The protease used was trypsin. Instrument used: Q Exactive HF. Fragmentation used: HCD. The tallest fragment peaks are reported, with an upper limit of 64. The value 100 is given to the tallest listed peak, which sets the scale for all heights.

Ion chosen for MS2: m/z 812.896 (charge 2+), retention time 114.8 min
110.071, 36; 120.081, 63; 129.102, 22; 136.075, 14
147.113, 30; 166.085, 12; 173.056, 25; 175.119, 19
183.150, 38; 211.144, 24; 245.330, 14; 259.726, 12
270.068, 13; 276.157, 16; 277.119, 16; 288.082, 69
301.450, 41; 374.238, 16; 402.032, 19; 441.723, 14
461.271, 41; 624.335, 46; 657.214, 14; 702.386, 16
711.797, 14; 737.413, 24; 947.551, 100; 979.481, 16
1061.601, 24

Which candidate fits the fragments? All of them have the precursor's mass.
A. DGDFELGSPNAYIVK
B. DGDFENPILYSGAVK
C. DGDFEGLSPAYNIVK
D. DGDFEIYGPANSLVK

B. A count of matched b and y ions gives 4 for A, 9 for B, 4 for C and 4 for D.

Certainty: very strong
Fragment assignments: F immonium = 120.081, y1-18 = 129.102, Y immonium = 136.075, y1 = 147.113, b2 = 173.056, internal PI-28 = 183.150, internal PI = 211.144, b3-18 = 270.068, internal FE = 277.119, b3 = 288.082, y4 = 374.238, y5 = 461.271, y6 = 624.335, y7 = 737.413, y9 = 947.551, y10 = 1061.601